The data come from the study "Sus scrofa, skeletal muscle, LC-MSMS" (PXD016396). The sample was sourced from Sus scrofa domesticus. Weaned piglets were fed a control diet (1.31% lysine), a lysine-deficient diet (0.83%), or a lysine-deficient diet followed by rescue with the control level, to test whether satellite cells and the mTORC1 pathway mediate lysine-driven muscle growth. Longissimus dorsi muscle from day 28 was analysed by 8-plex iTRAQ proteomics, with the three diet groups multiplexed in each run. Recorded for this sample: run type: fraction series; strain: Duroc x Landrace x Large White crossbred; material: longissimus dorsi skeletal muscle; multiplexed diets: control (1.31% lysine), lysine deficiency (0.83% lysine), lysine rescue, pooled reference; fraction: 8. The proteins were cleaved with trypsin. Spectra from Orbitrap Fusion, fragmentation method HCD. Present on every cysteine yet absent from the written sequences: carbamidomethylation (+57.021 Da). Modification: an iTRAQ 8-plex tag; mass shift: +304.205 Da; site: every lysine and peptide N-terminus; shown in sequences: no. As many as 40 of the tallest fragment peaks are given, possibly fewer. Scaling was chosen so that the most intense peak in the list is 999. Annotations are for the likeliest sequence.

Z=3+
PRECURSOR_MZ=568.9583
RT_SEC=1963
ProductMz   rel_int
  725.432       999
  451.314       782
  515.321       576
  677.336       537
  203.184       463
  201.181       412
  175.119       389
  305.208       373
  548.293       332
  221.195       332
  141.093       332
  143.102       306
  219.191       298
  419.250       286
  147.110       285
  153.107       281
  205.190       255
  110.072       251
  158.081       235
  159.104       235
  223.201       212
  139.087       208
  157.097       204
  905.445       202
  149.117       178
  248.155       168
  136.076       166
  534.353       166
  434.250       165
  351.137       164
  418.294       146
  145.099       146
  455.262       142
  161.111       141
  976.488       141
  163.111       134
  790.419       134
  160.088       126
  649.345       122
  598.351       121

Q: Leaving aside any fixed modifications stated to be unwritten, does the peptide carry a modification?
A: Yes, modified as follows: oxidation on M8.

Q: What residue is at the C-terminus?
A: Lysine, written K.

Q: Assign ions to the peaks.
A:
451.314	y1
598.351	y2
419.250	b1
548.293	b2
677.336	b3
790.419	b4
905.445	b5
976.488	b6
534.353	y2-CH4SO
649.345	a3
305.208	cleaved tag

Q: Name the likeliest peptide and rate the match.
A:
1. NEELDAMM(ox)K - 0.95

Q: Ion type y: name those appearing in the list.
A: y1 and y2.

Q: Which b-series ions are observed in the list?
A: b1, b2, b3, b4, b5 and b6.